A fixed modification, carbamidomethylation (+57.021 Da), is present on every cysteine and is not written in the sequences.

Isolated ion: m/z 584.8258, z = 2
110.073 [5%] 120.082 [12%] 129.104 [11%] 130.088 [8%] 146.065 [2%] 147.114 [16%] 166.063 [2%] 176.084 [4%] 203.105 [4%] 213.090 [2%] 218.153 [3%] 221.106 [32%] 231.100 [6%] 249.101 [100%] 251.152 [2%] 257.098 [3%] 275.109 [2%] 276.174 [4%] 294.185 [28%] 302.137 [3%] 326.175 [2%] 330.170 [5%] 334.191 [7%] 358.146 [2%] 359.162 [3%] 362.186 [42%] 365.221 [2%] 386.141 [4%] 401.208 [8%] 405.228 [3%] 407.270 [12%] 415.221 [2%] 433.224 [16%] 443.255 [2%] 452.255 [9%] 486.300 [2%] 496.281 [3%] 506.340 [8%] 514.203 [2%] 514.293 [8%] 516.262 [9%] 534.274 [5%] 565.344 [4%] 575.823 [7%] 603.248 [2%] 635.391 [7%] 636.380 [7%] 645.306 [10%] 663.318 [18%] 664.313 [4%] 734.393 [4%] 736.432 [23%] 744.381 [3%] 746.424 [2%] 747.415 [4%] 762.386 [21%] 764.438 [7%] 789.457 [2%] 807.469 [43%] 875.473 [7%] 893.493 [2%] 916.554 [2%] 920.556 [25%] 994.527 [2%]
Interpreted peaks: 110.073 -> Imm-H | 120.082 -> Imm-F | 129.104 -> y(1)-H2O+ | 130.088 -> y(1)-NH3+ | 147.114 -> y(1)+ | 203.105 -> int. TE-CO | 213.090 -> int. TE-H2O | 221.106 -> a(2)+ | 231.100 -> int. TE | 249.101 -> b(2)+ | 251.152 -> int. HL | 276.174 -> y(2)-H2O+ | 294.185 -> y(2)+ | 302.137 -> int. ATE | 330.170 -> int. TEV | 334.191 -> a(3)+ | 362.186 -> b(3)+ | 401.208 -> int. ATEV | 405.228 -> a(4)+ | 407.270 -> y(3)+ | 415.221 -> int. LATE | 433.224 -> b(4)+ | 443.255 -> int. TEVI | 506.340 -> y(4)+ | 516.262 -> b(5)-H2O+ | 534.274 -> b(5)+ | 575.823 -> prec-H2O++ | 645.306 -> b(6)-H2O+ | 663.318 -> b(6)+ | 734.393 -> a(7)+ | 736.432 -> y(6)+ | 744.381 -> b(7)-H2O+ | 762.386 -> b(7)+ | 789.457 -> y(7)-H2O+ | 807.469 -> y(7)+ | 875.473 -> b(8)+ | 920.556 -> y(8)+
Interpretation: (pyro)-QHLATEVIFK
Confidence: 99%
Also possible: none
Elemental formula: C55H85N13O15 | Matched intensity: 84% | Taxon: Homo sapiens | Neutral mass: 1167.637 Da

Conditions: Sample organism: Homo sapiens. The technique used to fragment the peptides was HCD.